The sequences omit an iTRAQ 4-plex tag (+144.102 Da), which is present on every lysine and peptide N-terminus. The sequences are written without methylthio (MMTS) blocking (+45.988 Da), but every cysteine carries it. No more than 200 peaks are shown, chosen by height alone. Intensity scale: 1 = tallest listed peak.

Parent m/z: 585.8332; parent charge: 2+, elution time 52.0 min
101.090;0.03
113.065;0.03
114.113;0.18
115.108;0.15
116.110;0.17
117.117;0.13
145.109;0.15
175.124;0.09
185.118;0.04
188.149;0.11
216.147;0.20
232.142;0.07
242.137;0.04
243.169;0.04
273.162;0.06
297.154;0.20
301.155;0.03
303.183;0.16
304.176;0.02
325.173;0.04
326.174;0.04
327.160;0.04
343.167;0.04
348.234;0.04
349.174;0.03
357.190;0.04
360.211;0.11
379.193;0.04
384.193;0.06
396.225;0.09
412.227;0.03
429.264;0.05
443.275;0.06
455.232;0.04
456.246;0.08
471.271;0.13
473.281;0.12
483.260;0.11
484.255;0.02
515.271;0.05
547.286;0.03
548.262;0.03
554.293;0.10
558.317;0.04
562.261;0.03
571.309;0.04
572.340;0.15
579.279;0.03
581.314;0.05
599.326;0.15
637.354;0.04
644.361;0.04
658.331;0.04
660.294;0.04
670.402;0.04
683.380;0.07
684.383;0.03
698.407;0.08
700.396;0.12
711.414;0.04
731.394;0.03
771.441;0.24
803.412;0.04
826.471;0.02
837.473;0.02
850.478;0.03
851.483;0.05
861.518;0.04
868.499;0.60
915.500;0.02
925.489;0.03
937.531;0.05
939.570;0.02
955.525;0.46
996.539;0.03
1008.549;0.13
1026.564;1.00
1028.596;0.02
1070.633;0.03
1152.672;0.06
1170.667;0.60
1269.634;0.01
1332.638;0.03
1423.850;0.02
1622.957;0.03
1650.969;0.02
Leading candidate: ASPAQVLQGR, secure, 99%
Formula: C47[13C]3H87N16[15N]O15; Precursor error: -10.2 ppm; Bonds covered: 8 of 9; Protein: HAD family hydrolase (DN052_01070, A0A2W1KIW5); Protein's organism: Acidithiobacillus ferrooxidans; Measured neutral mass: 1169.652 Da; Order not shown by the fragments: L7-Q8
Peak assignments: 114.113 -> reporter | 115.108 -> reporter | 116.110 -> reporter | 117.117 -> reporter | 145.109 -> intact tag | 188.149 -> a1 | 216.147 -> b1 | 232.142 -> y2 | 297.154 -> internal-PAQ | 303.183 -> b2 | 343.167 -> y3-17 | 396.225 -> internal-PAQV | 443.275 -> a4 | 471.271 -> b4 | 473.281 -> y4 | 572.340 -> y5 | 581.314 -> b5-18 | 599.326 -> b5 | 670.402 -> a6 | 683.380 -> y6-17 | 684.383 -> y6-17 iso1 | 698.407 -> b6 | 700.396 -> y6 | 771.441 -> y7 | 851.483 -> y8-17 | 868.499 -> y8 | 937.531 -> y9-18 | 955.525 -> y9 | 996.539 -> b9 | 1170.667 -> prec

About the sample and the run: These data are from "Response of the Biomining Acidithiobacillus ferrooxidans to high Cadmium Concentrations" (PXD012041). Taxon: Acidithiobacillus ferrooxidans ATCC 53993. Sample conditions: strain: ATCC 53993; material: cells; itraq mix: control (114), adapted to 100 mM CdSO4 (115), 60 min shock in 75 mM CdSO4 (116). Protease used: trypsin. MS used: TripleTOF 5600.